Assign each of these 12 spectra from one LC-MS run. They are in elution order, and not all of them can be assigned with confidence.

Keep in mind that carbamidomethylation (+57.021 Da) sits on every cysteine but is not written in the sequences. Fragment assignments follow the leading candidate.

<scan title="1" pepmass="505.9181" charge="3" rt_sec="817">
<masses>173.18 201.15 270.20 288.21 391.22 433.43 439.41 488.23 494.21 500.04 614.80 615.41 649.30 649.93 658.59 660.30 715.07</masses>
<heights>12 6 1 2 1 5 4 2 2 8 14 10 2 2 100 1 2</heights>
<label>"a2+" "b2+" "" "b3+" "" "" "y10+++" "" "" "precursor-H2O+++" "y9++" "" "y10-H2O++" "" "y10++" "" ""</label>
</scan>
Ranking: {"SLSPSFRDRKCY": 0.90}
PTMs: only the fixed ones
Elemental formula: C65H102N20O20S
Backbone bonds with an ion: 2 of 11
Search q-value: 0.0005
Protein match: CD5 antigen-like (CD5L, O43866)
Position in protein: 290-301
Taxon: Homo sapiens
Neutral mass: 1514.732 Da

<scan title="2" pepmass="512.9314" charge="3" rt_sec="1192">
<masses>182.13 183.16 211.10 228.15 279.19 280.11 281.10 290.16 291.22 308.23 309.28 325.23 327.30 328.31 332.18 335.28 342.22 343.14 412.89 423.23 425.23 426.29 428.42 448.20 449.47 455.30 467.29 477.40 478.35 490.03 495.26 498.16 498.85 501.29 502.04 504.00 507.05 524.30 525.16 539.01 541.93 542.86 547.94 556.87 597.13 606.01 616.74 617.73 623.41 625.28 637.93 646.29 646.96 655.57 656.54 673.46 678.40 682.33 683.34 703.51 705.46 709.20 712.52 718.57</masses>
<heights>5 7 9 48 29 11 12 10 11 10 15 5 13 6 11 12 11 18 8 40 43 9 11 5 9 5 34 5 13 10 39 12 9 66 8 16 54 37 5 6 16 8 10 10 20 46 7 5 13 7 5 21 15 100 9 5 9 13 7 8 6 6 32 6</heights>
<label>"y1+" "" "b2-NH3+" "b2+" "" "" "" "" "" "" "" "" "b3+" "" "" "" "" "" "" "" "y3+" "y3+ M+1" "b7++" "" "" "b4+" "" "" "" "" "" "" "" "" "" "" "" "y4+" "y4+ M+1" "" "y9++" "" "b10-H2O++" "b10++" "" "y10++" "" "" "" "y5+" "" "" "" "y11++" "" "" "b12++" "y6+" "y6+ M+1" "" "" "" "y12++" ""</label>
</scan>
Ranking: {"LNVQREN[Deamidated]GTVSRY": 0.95}
PTMs: deamidation on N7
Elemental formula: C64H105N21O23
Backbone bonds with an ion: 9 of 12
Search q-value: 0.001
Protein match: Alpha-1-acid glycoprotein 2 (ORM2, P19652)
Position in protein: 97-109
Taxon: Homo sapiens
Neutral mass: 1535.772 Da

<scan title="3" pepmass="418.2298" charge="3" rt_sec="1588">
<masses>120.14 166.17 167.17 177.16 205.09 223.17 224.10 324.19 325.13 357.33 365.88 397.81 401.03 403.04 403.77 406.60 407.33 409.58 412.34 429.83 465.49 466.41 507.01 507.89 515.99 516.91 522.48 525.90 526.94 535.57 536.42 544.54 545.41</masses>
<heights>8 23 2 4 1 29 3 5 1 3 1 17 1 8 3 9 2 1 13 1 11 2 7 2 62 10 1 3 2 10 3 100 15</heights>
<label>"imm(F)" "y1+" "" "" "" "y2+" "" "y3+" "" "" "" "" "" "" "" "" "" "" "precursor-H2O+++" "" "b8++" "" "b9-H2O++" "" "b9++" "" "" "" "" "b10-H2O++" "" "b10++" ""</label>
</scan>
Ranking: {"KSKLICQATGF": 0.99}
PTMs: only the fixed ones
Elemental formula: C55H93N15O16S
Backbone bonds with an ion: 3 of 10
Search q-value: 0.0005
Neutral mass: 1251.668 Da

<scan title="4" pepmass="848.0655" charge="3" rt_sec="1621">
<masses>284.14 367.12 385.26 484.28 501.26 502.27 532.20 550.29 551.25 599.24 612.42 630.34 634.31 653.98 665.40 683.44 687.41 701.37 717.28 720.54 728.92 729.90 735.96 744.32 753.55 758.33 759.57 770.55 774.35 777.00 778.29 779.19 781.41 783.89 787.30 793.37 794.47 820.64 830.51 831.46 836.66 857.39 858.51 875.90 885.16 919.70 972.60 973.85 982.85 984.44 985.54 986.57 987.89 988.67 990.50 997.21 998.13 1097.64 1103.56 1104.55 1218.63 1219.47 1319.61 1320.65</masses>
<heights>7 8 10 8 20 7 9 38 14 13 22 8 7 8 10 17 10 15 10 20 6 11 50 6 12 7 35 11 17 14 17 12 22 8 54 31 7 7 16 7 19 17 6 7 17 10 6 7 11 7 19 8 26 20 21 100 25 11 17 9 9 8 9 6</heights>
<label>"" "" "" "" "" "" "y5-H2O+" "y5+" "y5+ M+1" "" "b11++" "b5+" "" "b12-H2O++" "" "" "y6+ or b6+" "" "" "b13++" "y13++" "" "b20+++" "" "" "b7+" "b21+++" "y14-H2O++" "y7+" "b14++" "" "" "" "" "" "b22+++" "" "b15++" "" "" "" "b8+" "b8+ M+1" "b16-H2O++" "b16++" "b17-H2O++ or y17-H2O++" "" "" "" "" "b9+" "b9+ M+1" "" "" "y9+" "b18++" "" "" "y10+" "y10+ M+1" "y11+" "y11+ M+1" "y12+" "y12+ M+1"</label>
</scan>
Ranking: {"TREENGAVKTHTN[Deamidated]ISESHPN[Deamidated]ATF": 0.98}
PTMs: deamidation on N13 and deamidation on N20
Elemental formula: C106H164N32O41
Backbone bonds with an ion: 15 of 22
Protein match: Immunoglobulin mu heavy chain (P0DOX6)
Position in protein: 383-405
Taxon: Homo sapiens
Neutral mass: 2541.175 Da

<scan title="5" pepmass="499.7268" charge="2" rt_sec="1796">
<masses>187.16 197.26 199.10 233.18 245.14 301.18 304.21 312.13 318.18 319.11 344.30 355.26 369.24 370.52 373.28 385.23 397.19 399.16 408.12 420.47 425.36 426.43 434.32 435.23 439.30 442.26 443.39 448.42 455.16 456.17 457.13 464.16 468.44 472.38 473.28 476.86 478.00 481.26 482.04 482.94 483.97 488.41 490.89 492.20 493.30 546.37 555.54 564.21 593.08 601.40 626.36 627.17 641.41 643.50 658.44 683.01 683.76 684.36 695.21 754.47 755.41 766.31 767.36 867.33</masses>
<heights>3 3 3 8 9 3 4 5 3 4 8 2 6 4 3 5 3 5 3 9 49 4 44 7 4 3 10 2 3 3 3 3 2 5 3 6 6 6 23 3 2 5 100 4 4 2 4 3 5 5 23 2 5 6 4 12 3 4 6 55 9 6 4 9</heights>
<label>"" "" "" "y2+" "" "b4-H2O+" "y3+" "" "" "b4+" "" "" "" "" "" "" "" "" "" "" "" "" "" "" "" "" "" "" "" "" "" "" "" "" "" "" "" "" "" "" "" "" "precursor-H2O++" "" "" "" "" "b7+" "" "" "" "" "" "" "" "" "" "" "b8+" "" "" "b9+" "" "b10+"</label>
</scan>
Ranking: {"SGSSSGTMATL": 0.98}
PTMs: none
Elemental formula: C38H67N11O18S
Backbone bonds with an ion: 5 of 10
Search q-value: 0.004
Protein match: Immunoglobulin lambda variable 3-10 (IGLV3-10, A0A075B6K4)
Position in protein: 81-91
Taxon: Homo sapiens
Neutral mass: 997.439 Da

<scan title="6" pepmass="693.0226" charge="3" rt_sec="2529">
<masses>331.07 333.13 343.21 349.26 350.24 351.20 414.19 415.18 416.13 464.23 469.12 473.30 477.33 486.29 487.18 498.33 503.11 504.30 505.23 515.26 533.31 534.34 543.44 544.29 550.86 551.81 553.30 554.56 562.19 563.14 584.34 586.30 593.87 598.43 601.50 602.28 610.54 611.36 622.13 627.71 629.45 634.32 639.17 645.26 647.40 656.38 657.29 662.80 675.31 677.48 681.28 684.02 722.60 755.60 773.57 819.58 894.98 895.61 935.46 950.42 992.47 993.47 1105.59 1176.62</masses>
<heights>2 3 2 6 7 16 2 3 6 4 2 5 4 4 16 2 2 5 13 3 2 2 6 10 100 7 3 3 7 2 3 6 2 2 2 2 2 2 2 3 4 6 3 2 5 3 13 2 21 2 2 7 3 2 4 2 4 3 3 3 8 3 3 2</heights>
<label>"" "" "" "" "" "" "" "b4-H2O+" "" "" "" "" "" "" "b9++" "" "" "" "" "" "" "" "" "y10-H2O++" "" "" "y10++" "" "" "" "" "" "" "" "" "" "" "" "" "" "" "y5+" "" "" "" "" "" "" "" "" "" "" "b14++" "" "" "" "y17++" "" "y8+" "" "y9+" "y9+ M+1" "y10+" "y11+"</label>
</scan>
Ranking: {"CKGSVIQKALGGEDVRVTC": 0.99}
PTMs: only the fixed ones
Elemental formula: C85H149N27O29S2
Backbone bonds with an ion: 6 of 18
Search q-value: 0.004
Protein match: Alpha-2-HS-glycoprotein (AHSG, P12763)
Position in protein: 230-248
Taxon: Bos taurus
Neutral mass: 2076.046 Da

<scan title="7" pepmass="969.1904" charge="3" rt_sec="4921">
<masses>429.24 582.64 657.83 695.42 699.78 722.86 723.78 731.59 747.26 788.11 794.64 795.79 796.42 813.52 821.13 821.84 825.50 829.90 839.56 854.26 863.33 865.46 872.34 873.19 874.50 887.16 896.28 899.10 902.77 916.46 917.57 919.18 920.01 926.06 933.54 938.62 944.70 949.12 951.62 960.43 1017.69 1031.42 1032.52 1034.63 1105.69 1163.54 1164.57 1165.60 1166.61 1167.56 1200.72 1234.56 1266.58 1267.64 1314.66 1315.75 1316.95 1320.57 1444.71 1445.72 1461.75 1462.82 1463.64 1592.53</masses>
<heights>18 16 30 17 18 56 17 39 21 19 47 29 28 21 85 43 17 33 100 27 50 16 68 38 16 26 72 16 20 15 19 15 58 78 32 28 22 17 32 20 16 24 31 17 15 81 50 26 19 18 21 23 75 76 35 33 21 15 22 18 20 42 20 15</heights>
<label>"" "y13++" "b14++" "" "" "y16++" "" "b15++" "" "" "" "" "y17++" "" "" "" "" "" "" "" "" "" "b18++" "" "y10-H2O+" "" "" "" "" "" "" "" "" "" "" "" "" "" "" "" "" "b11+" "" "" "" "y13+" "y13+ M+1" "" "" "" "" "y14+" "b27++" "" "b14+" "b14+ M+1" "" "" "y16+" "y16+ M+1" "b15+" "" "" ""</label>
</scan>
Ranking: {"LVTVSSASTKGPSVFPLAPSSKSTSGGTAAL": 0.90}
PTMs: none
Elemental formula: C127H213N33O44
Backbone bonds with an ion: 6 of 30
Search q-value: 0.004
Protein match: Immunoglobulin gamma-1 heavy chain (P0DOX5)
Position in protein: 114-144
Taxon: Homo sapiens
Neutral mass: 2904.549 Da

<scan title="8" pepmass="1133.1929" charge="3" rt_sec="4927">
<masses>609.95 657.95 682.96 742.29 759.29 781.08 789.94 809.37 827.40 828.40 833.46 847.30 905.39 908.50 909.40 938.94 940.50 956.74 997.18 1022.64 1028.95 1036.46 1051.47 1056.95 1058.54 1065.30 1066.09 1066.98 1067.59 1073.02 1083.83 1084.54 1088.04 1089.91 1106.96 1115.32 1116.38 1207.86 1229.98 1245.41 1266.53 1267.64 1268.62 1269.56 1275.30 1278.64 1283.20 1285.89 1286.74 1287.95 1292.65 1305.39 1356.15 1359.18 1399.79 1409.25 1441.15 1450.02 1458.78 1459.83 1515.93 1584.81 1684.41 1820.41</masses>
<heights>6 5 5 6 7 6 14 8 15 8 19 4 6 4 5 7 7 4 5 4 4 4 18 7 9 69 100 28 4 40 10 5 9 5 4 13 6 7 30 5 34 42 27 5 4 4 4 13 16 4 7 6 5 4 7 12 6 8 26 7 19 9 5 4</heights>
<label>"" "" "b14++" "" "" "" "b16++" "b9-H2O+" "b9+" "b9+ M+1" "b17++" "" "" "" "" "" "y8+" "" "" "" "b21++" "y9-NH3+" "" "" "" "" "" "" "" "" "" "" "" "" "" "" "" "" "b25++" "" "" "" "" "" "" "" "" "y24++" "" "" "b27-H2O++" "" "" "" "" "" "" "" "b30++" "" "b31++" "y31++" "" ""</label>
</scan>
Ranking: {"TQPPSASGTPGQRVTISCSGSSSNIGSNTVNWY": 0.90}
PTMs: only the fixed ones
Elemental formula: C141H221N43O53S
Backbone bonds with an ion: 9 of 32
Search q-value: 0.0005
Protein match: Immunoglobulin lambda variable 1-44 (IGLV1-44, P01699)
Position in protein: 24-56
Taxon: Homo sapiens
Neutral mass: 3396.557 Da

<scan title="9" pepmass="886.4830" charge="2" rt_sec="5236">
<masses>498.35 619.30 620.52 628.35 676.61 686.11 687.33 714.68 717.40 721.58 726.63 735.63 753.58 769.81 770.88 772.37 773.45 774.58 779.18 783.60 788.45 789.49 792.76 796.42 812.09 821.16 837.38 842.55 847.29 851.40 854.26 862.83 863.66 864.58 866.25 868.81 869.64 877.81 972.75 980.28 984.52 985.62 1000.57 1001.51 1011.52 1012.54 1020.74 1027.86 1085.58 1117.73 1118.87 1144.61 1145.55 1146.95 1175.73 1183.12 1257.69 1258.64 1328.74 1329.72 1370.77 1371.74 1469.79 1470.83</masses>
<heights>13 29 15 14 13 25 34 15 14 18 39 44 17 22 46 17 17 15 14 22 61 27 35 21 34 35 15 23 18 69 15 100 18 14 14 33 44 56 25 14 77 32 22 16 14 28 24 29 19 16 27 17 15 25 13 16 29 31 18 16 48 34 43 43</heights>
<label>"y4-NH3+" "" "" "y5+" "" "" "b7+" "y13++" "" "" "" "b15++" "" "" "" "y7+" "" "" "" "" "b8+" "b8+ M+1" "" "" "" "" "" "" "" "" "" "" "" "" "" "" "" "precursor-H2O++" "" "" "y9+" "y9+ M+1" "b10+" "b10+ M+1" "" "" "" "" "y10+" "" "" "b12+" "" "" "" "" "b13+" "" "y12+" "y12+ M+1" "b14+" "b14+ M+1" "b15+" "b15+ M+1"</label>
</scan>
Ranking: {"ASVSVSRTPDGSLLVRQ": 0.90}
PTMs: none
Elemental formula: C74H130N24O26
Backbone bonds with an ion: 9 of 16
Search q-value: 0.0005
Protein match: IgGFc-binding protein (FCGBP, Q9Y6R7)
Position in protein: 5326-5342
Taxon: Homo sapiens
Neutral mass: 1770.951 Da

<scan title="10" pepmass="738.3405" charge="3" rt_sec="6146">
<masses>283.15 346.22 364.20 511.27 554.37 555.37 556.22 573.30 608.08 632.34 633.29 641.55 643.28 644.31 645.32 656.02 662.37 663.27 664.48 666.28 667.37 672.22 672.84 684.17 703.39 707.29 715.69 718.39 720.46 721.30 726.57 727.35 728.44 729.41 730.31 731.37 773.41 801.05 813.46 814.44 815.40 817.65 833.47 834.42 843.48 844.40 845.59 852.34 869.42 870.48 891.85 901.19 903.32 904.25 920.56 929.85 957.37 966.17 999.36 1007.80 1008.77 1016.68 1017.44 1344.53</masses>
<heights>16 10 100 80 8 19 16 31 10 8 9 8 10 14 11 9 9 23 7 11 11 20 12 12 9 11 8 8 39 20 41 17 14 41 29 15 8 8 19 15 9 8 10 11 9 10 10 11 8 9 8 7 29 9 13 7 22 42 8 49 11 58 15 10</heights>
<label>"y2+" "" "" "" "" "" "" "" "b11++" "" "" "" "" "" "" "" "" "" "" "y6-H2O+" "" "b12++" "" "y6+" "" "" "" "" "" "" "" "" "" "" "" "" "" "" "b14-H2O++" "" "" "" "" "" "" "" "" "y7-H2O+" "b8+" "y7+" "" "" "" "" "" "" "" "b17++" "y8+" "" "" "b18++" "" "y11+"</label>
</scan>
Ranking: {"FAHSILTVSEEEWNTGETY": 0.85}
PTMs: none
Elemental formula: C99H141N23O35
Backbone bonds with an ion: 6 of 18
Neutral mass: 2212.000 Da

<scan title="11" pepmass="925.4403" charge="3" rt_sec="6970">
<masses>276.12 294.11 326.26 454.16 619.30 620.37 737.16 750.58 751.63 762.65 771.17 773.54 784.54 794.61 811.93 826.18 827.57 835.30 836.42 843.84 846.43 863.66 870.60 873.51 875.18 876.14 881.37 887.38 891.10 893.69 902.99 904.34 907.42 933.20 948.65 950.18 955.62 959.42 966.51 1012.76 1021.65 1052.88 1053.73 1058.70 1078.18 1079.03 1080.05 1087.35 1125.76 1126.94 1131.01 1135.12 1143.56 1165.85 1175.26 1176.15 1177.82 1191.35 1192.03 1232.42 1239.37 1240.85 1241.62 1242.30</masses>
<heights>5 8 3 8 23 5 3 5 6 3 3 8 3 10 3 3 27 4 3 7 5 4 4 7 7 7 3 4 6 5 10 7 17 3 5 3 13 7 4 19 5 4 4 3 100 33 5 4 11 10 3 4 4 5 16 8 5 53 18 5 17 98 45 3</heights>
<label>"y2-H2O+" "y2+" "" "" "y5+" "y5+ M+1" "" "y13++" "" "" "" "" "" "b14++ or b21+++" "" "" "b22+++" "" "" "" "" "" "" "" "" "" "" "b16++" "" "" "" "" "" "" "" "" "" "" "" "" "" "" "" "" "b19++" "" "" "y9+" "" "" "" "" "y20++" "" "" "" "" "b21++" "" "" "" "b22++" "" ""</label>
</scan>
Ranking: {"MISRTPEVTCVVVDVSHEDPEVQF with an M+1 precursor": 0.80}
Neutral mass: 2773.299 Da (M+1 peak)

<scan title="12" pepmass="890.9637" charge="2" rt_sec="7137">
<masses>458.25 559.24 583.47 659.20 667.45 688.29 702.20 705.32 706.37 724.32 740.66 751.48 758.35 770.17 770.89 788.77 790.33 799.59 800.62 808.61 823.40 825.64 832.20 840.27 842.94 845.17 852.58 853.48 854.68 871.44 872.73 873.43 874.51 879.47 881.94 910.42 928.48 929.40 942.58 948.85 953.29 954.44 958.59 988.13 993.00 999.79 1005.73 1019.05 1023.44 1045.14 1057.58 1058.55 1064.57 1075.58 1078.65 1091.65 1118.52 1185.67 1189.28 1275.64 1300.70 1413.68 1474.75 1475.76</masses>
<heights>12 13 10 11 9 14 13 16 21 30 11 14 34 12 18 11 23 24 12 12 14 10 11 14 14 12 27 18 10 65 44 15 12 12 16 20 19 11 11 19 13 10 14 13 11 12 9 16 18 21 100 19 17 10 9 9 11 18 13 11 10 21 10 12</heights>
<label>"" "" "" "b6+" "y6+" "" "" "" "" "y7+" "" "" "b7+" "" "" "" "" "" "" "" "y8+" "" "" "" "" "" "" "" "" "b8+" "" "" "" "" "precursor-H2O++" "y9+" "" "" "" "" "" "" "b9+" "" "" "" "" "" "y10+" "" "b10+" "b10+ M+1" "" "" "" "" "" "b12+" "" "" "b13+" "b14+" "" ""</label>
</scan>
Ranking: {"ATRGLCVLSVGAN[Deamidated]LTTF": 0.98}
PTMs: deamidation on N13
Elemental formula: C77H129N21O25S
Backbone bonds with an ion: 9 of 16
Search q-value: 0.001
Protein match: IgGFc-binding protein (FCGBP, Q9Y6R7)
Position in protein: 5230-5246
Taxon: Homo sapiens
Neutral mass: 1779.913 Da

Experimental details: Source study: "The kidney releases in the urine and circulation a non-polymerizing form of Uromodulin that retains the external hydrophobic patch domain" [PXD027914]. The biological source of the sample is Homo sapiens. Sample details: method: Orbitrap Fusion Lumos, chymotrypsin digest, CID. The proteins were cleaved with chymotrypsin. How were the ions fragmented? By CID. Fragment masses are of low resolution, good to about 0.5 m/z.